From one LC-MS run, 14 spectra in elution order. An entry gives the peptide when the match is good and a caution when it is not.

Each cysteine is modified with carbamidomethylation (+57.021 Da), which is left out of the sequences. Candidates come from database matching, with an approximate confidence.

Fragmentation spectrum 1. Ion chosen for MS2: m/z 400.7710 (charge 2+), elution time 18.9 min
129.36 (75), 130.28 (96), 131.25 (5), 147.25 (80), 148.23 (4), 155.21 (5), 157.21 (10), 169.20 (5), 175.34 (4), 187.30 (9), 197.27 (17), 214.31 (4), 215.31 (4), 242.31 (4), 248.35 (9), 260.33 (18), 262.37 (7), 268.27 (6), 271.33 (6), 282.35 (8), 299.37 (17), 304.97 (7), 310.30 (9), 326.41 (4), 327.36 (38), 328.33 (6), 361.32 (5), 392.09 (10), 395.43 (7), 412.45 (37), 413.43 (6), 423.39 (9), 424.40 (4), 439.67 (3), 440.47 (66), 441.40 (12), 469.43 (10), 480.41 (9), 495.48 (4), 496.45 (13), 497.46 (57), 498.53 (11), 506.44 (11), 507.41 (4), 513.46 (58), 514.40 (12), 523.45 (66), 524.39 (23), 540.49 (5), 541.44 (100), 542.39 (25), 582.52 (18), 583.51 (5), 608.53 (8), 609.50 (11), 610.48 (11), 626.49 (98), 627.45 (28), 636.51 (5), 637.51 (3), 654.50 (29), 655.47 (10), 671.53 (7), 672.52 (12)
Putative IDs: no peptide assigned

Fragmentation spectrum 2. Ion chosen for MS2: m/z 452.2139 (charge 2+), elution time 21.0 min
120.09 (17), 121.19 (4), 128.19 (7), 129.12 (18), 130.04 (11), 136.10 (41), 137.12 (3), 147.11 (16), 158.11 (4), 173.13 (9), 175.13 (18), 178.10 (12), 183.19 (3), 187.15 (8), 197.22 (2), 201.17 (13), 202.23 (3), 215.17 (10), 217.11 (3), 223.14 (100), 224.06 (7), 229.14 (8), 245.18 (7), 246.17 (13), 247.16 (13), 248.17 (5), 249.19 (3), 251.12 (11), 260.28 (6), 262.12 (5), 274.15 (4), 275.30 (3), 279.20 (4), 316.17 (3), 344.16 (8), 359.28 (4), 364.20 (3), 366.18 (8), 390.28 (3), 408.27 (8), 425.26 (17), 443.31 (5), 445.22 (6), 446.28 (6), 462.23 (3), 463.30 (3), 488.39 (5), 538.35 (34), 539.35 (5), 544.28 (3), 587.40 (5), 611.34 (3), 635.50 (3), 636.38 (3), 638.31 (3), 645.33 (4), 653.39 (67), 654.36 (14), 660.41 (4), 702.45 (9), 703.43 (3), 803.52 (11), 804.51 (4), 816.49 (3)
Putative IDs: {"SYDIYSR": "strong"}
Formula: C40H58N10O14
Intensity explained: 53%
Bond coverage: 6 of 6
Peak assignments:
120.09 17 n/a
121.19 4 n/a
128.19 7 n/a
129.12 18 n/a
130.04 11 n/a
136.10 41 imm. Y
137.12 3 n/a
147.11 16 n/a
158.11 4 y1-NH3
173.13 9 n/a
175.13 18 y1
178.10 12 n/a
183.19 3 n/a
187.15 8 n/a
197.22 2 n/a
201.17 13 n/a
202.23 3 n/a
215.17 10 n/a
217.11 3 n/a
223.14 100 a2
224.06 7 n/a
229.14 8 n/a
245.18 7 y2-NH3
246.17 13 n/a
247.16 13 n/a
248.17 5 n/a
249.19 3 n/a
251.12 11 b2
260.28 6 n/a
262.12 5 y2
274.15 4 n/a
275.30 3 n/a
279.20 4 n/a
316.17 3 n/a
344.16 8 n/a
359.28 4 n/a
364.20 3 n/a
366.18 8 b3
390.28 3 n/a
408.27 8 y3-NH3
425.26 17 y3
443.31 5 n/a
445.22 6 n/a
446.28 6 n/a
462.23 3 n/a
463.30 3 n/a
488.39 5 n/a
538.35 34 y4
539.35 5 y4+i
544.28 3 n/a
587.40 5 n/a
611.34 3 n/a
635.50 3 n/a
636.38 3 n/a
638.31 3 n/a
645.33 4 n/a
653.39 67 y5
654.36 14 y5+i
660.41 4 n/a
702.45 9 n/a
703.43 3 n/a
803.52 11 n/a
804.51 4 n/a
816.49 3 y6

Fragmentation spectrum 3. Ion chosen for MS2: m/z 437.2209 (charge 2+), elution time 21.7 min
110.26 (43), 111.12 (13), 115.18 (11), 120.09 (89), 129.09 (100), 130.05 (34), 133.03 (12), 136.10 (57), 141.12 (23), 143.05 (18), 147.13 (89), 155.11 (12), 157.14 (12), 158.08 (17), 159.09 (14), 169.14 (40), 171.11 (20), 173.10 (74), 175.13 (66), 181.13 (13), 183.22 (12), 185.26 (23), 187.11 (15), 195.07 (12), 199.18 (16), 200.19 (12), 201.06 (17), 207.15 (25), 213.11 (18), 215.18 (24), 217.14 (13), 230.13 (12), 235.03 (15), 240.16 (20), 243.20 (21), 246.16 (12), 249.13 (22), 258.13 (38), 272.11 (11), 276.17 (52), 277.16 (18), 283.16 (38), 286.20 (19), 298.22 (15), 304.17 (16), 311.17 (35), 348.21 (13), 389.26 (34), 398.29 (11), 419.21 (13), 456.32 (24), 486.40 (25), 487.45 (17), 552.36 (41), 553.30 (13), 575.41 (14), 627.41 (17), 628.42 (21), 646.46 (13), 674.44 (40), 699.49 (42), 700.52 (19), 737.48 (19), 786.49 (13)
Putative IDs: {"SSFYIEK": "very strong"}
Formula: C41H60N8O13
Intensity explained: 38%
Bond coverage: 5 of 6
Peak assignments:
110.26 43 n/a
111.12 13 n/a
115.18 11 n/a
120.09 89 imm. F
129.09 100 y1-H2O
130.05 34 n/a
133.03 12 n/a
136.10 57 imm. Y
141.12 23 n/a
143.05 18 n/a
147.13 89 y1 or a2
155.11 12 n/a
157.14 12 b2-H2O
158.08 17 n/a
159.09 14 n/a
169.14 40 n/a
171.11 20 n/a
173.10 74 n/a
175.13 66 b2
181.13 13 n/a
183.22 12 n/a
185.26 23 n/a
187.11 15 n/a
195.07 12 n/a
199.18 16 n/a
200.19 12 n/a
201.06 17 n/a
207.15 25 n/a
213.11 18 n/a
215.18 24 n/a
217.14 13 n/a
230.13 12 n/a
235.03 15 n/a
240.16 20 n/a
243.20 21 n/a
246.16 12 n/a
249.13 22 n/a
258.13 38 n/a
272.11 11 n/a
276.17 52 y2
277.16 18 n/a
283.16 38 n/a
286.20 19 n/a
298.22 15 n/a
304.17 16 b3-H2O
311.17 35 n/a
348.21 13 n/a
389.26 34 y3
398.29 11 n/a
419.21 13 n/a
456.32 24 n/a
486.40 25 n/a
487.45 17 n/a
552.36 41 y4
553.30 13 y4+i
575.41 14 n/a
627.41 17 n/a
628.42 21 n/a
646.46 13 n/a
674.44 40 n/a
699.49 42 y5
700.52 19 y5+i
737.48 19 n/a
786.49 13 y6

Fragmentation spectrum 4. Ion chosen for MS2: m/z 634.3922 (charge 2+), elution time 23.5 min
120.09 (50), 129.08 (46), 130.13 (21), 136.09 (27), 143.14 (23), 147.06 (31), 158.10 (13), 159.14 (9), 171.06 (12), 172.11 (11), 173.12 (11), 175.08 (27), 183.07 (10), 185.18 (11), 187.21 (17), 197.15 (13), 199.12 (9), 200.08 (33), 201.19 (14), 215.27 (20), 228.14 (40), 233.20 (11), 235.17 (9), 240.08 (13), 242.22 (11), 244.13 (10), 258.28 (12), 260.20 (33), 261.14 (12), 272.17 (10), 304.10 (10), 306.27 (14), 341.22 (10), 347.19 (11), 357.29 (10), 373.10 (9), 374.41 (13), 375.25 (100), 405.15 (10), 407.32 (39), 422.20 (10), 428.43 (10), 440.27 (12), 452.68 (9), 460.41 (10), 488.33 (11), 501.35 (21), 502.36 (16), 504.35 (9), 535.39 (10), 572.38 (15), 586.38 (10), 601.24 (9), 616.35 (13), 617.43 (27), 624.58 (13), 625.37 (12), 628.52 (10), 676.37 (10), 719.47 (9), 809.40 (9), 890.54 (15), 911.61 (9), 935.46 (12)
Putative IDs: no confident match

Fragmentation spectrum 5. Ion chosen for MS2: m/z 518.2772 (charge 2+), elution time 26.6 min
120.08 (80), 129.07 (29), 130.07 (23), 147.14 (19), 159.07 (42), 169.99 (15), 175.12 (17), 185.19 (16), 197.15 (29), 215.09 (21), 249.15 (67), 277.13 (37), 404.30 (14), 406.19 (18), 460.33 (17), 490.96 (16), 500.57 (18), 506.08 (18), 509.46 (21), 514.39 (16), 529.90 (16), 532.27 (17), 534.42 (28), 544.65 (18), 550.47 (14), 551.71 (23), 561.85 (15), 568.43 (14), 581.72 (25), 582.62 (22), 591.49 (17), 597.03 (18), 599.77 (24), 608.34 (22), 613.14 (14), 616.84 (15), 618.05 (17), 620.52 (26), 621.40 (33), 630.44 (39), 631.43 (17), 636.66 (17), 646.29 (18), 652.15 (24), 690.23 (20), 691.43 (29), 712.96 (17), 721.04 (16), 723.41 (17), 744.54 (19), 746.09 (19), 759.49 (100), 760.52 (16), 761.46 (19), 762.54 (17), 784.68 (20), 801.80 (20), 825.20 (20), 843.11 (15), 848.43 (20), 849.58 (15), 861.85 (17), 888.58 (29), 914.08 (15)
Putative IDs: {"FEELIQTR": "moderate"}
Peak assignments:
120.08 80 n/a
129.07 29 n/a
130.07 23 n/a
147.14 19 n/a
159.07 42 n/a
169.99 15 n/a
175.12 17 y1
185.19 16 n/a
197.15 29 n/a
215.09 21 n/a
249.15 67 a2
277.13 37 b2
404.30 14 y3
406.19 18 b3
460.33 17 n/a
490.96 16 n/a
500.57 18 n/a
506.08 18 n/a
509.46 21 parent-H2O²⁺
514.39 16 n/a
529.90 16 n/a
532.27 17 n/a
534.42 28 n/a
544.65 18 n/a
550.47 14 n/a
551.71 23 n/a
561.85 15 n/a
568.43 14 n/a
581.72 25 n/a
582.62 22 n/a
591.49 17 n/a
597.03 18 n/a
599.77 24 n/a
608.34 22 n/a
613.14 14 n/a
616.84 15 n/a
618.05 17 n/a
620.52 26 n/a
621.40 33 n/a
630.44 39 y5
631.43 17 y5+i
636.66 17 n/a
646.29 18 n/a
652.15 24 n/a
690.23 20 n/a
691.43 29 n/a
712.96 17 n/a
721.04 16 n/a
723.41 17 n/a
744.54 19 n/a
746.09 19 n/a
759.49 100 y6
760.52 16 n/a
761.46 19 n/a
762.54 17 n/a
784.68 20 n/a
801.80 20 n/a
825.20 20 n/a
843.11 15 n/a
848.43 20 n/a
849.58 15 n/a
861.85 17 n/a
888.58 29 y7
914.08 15 n/a

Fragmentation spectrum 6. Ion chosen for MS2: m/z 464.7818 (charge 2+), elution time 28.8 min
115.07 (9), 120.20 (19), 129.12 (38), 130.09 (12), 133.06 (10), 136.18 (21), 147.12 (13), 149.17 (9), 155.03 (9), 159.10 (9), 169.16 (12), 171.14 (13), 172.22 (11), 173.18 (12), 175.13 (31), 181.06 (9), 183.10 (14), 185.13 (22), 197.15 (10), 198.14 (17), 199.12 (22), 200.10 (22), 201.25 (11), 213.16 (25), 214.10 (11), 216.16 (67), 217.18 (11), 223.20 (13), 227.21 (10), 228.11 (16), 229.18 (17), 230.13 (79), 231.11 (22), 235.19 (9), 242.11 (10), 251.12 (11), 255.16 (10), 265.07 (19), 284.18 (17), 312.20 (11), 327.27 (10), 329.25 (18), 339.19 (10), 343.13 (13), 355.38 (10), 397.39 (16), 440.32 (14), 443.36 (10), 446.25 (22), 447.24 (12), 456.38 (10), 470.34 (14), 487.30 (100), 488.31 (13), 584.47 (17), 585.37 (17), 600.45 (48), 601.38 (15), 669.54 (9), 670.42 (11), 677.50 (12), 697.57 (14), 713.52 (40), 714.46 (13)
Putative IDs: {"TNLIGAIAR": "moderate"}
Peak assignments:
115.07 9 n/a
120.20 19 n/a
129.12 38 n/a
130.09 12 n/a
133.06 10 n/a
136.18 21 n/a
147.12 13 n/a
149.17 9 n/a
155.03 9 n/a
159.10 9 n/a
169.16 12 n/a
171.14 13 n/a
172.22 11 n/a
173.18 12 n/a
175.13 31 y1
181.06 9 n/a
183.10 14 n/a
185.13 22 n/a
197.15 10 n/a
198.14 17 b2-H2O
199.12 22 b2-NH3
200.10 22 n/a
201.25 11 n/a
213.16 25 n/a
214.10 11 n/a
216.16 67 b2
217.18 11 n/a
223.20 13 n/a
227.21 10 n/a
228.11 16 n/a
229.18 17 y2-NH3
230.13 79 n/a
231.11 22 n/a
235.19 9 n/a
242.11 10 n/a
251.12 11 n/a
255.16 10 n/a
265.07 19 n/a
284.18 17 n/a
312.20 11 b3-NH3
327.27 10 n/a
329.25 18 b3
339.19 10 n/a
343.13 13 n/a
355.38 10 n/a
397.39 16 n/a
440.32 14 n/a
443.36 10 n/a
446.25 22 n/a
447.24 12 n/a
456.38 10 n/a
470.34 14 y5-NH3
487.30 100 y5
488.31 13 y5+i
584.47 17 n/a
585.37 17 n/a
600.45 48 y6
601.38 15 y6+i
669.54 9 n/a
670.42 11 n/a
677.50 12 n/a
697.57 14 n/a
713.52 40 y7
714.46 13 y7+i

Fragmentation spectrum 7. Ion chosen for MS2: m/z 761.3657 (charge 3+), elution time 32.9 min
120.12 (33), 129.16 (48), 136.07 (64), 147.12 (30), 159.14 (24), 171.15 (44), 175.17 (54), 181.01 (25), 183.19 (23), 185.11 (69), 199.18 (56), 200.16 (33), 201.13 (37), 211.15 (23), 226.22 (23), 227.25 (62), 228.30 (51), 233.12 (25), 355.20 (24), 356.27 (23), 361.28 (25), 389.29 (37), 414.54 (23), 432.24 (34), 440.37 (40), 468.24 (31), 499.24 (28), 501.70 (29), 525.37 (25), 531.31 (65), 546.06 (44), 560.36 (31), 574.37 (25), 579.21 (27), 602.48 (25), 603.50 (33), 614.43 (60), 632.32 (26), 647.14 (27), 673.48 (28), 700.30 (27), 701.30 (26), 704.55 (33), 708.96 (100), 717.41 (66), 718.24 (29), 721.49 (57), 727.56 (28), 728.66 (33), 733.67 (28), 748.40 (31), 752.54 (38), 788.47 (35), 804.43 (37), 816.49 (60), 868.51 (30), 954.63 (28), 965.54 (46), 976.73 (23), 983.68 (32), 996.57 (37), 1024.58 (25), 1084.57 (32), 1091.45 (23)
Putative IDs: no peptide assigned

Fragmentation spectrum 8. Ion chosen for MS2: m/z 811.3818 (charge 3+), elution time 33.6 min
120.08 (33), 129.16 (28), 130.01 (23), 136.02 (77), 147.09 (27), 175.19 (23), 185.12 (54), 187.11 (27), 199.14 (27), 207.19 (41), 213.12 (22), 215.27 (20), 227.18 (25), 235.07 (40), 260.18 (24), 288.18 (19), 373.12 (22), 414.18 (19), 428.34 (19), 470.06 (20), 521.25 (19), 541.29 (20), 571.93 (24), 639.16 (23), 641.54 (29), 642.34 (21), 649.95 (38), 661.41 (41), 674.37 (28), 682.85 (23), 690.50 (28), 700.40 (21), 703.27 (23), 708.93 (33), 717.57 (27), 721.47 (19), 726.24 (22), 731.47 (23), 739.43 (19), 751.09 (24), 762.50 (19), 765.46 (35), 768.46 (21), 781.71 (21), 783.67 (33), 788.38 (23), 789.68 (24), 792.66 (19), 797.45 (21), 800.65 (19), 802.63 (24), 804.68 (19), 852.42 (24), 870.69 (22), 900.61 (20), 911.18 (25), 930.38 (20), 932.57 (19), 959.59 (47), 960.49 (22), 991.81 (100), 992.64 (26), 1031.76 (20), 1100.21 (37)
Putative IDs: no peptide assigned

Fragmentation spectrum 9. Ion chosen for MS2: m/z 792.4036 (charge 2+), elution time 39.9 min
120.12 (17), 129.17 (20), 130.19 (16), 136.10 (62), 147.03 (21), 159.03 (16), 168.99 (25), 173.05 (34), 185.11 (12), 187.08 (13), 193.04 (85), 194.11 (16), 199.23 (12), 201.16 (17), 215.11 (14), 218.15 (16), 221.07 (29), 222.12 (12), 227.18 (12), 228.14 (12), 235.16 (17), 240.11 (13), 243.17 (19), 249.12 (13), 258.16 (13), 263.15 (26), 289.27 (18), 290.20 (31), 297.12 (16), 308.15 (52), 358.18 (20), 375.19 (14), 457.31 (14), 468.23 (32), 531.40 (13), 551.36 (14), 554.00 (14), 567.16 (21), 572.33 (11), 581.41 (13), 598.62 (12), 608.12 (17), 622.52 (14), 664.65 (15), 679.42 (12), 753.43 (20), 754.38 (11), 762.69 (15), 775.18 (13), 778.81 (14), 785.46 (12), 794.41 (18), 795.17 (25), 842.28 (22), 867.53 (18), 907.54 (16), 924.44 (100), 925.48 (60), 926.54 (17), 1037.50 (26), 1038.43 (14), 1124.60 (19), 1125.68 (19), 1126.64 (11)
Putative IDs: {"CSLVSIGNPHCVIK": "weak"}
Peak assignments:
120.12 17 n/a
129.17 20 y1-H2O
130.19 16 n/a
136.10 62 n/a
147.03 21 y1
159.03 16 n/a
168.99 25 n/a
173.05 34 n/a
185.11 12 n/a
187.08 13 n/a
193.04 85 n/a
194.11 16 n/a
199.23 12 n/a
201.16 17 n/a
215.11 14 n/a
218.15 16 n/a
221.07 29 n/a
222.12 12 n/a
227.18 12 n/a
228.14 12 n/a
235.16 17 n/a
240.11 13 n/a
243.17 19 y2-NH3
249.12 13 n/a
258.16 13 n/a
263.15 26 n/a
289.27 18 n/a
290.20 31 n/a
297.12 16 n/a
308.15 52 n/a
358.18 20 n/a
375.19 14 n/a
457.31 14 n/a
468.23 32 n/a
531.40 13 n/a
551.36 14 n/a
554.00 14 n/a
567.16 21 n/a
572.33 11 n/a
581.41 13 n/a
598.62 12 n/a
608.12 17 n/a
622.52 14 n/a
664.65 15 n/a
679.42 12 n/a
753.43 20 y6
754.38 11 y6+i
762.69 15 n/a
775.18 13 n/a
778.81 14 n/a
785.46 12 n/a
794.41 18 n/a
795.17 25 n/a
842.28 22 n/a
867.53 18 y7
907.54 16 n/a
924.44 100 y8
925.48 60 y8+i
926.54 17 n/a
1037.50 26 y9
1038.43 14 y9+i
1124.60 19 y10
1125.68 19 n/a
1126.64 11 n/a

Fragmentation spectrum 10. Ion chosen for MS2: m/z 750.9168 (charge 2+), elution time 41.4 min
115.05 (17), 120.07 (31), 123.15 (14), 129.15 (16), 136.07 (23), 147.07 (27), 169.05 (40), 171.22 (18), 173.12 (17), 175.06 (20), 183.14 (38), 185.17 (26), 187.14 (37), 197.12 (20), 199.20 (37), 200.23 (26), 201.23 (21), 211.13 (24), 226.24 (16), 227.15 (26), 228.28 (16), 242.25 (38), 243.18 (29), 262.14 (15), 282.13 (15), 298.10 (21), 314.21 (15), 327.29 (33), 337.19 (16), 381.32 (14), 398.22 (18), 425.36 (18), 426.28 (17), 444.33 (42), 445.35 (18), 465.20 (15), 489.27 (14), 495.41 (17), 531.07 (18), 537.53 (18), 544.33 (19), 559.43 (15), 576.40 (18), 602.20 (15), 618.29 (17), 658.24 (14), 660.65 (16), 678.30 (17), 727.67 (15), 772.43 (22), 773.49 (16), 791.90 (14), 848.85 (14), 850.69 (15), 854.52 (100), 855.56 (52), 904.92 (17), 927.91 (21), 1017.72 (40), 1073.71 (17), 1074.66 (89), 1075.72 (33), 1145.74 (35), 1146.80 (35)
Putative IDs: none found

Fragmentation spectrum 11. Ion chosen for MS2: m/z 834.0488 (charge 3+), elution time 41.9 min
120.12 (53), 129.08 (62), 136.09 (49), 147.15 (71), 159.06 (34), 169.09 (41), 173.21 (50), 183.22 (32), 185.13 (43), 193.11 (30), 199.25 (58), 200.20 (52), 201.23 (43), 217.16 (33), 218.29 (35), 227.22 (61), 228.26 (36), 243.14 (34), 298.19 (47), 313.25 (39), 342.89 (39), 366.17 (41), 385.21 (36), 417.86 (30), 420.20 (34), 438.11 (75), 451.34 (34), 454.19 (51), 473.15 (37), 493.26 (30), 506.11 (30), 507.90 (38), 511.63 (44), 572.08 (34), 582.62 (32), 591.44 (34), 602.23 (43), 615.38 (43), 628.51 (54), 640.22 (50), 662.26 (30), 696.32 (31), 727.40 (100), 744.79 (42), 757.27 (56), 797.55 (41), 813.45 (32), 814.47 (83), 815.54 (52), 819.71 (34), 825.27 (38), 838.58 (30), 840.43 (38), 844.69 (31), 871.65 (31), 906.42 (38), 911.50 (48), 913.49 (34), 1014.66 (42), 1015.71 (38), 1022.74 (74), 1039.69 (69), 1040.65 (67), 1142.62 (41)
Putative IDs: unknown

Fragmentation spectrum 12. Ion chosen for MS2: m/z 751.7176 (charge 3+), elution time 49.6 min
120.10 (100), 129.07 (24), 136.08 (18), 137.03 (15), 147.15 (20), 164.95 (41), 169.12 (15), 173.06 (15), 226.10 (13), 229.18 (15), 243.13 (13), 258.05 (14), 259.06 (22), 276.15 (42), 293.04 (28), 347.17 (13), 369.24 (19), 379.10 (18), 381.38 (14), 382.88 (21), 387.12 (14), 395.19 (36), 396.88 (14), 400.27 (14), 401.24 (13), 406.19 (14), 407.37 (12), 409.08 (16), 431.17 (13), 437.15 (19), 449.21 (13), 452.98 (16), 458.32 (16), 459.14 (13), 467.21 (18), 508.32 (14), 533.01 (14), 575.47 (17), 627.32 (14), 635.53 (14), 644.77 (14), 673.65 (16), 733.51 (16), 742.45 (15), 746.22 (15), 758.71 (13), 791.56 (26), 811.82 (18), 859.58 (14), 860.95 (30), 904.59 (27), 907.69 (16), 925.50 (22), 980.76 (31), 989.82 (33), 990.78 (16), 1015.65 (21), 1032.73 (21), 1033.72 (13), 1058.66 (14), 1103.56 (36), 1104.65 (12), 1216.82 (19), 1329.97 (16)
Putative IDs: no reliable match

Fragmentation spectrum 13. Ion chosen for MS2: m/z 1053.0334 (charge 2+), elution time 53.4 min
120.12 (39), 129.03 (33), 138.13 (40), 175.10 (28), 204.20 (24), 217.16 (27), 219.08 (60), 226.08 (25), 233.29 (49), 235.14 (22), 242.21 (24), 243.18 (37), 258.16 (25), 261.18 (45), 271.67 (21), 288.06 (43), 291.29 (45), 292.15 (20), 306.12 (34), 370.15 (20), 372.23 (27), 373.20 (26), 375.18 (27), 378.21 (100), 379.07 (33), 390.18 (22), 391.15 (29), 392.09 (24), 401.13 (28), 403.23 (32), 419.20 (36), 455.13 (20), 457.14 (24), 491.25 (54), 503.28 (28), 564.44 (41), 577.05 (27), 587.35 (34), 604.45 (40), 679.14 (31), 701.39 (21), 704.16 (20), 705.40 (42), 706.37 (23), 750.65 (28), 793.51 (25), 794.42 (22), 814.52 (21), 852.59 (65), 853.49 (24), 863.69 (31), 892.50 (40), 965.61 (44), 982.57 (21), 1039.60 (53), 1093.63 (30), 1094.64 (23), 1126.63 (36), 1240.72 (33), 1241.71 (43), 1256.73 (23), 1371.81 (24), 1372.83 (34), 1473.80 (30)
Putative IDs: none found

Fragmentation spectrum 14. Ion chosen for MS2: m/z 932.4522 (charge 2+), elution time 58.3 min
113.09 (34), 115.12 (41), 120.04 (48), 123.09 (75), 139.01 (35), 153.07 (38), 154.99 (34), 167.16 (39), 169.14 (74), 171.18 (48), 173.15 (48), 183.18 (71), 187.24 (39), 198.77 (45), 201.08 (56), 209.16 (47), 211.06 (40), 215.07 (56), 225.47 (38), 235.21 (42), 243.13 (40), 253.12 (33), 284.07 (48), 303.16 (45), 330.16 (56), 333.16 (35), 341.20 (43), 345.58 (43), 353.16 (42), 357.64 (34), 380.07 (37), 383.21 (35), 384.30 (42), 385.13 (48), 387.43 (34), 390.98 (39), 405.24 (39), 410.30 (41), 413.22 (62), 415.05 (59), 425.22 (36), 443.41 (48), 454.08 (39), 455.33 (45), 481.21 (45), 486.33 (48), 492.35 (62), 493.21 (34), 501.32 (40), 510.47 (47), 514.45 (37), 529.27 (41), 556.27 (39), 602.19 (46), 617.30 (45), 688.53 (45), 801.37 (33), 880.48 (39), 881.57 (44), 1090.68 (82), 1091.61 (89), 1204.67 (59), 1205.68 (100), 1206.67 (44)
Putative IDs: no confident match

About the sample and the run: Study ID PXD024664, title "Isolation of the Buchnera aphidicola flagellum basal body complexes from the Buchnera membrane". This one is from Buchnera aphidicola str. APS (Acyrthosiphon pisum). Buchnera cells isolated from pea aphids, lysed (lysozyme, EDTA, Triton, DNase), pH 10, 5000g spins, 30,000g pellet in TET buffer; SDS-PAGE bands excised; C18 nanoLC-MS/MS on Orbitrap Fusion, HCD; SEQUEST/Proteome Discoverer. The proteins underwent trypsin digestion. Run on Orbitrap Fusion. Expect fragment mass errors of up to 0.5 m/z.